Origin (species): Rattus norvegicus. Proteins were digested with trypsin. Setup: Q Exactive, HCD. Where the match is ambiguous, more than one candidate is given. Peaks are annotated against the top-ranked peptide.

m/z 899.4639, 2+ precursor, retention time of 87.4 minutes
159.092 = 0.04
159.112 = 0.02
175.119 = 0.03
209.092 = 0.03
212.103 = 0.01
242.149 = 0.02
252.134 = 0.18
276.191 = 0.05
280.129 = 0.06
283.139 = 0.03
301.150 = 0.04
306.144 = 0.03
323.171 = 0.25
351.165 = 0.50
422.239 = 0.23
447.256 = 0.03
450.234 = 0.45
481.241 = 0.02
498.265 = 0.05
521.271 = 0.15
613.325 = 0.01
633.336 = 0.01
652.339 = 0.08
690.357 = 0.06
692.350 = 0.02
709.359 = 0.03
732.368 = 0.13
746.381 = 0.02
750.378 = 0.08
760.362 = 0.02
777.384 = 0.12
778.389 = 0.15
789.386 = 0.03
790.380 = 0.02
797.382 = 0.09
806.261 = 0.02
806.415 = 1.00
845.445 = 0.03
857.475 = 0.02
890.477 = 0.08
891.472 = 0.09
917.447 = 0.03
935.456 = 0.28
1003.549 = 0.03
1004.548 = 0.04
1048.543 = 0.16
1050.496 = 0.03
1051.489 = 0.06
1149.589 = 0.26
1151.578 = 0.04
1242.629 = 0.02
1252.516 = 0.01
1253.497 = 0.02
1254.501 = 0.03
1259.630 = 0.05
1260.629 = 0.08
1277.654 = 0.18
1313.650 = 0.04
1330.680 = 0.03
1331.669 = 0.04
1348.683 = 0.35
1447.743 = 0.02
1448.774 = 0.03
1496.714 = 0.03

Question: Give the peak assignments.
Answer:
* 175.12 = y1
* 498.27 = y4
* 652.34 = y6
* 709.36 = y7
* 806.42 = y8
* 935.46 = y9
* 1048.54 = y10
* 1149.59 = y11
* 1277.65 = y12
* 1348.68 = y13
* 1447.74 = y14
* 209.09 = b2
* 280.13 = b3
* 351.17 = b4
* 450.23 = b5
* 521.27 = b6
* 750.38 = b8
* 481.24 = y4-NH3
* 789.39 = y8-NH3
* 917.45 = y9-H2O
* 1259.63 = y12-H2O
* 1260.63 = y12-NH3
* 1330.68 = y13-H2O
* 1331.67 = y13-NH3
* 732.37 = b8-H2O
* 845.45 = b9-H2O
* 252.13 = a3
* 323.17 = a4
* 422.24 = a5
* 212.10 = internal GPG
* 242.15 = internal AAV
* 283.14 = internal AQT-H2O
* 301.15 = internal AQT

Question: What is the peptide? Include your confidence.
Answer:
1) [Gln->pyro-Glu]-QPAAVAQTLEPGPGPPER, 0.99

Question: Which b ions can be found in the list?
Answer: b2, b3, b4, b5, b6 and b8.

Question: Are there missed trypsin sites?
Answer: No.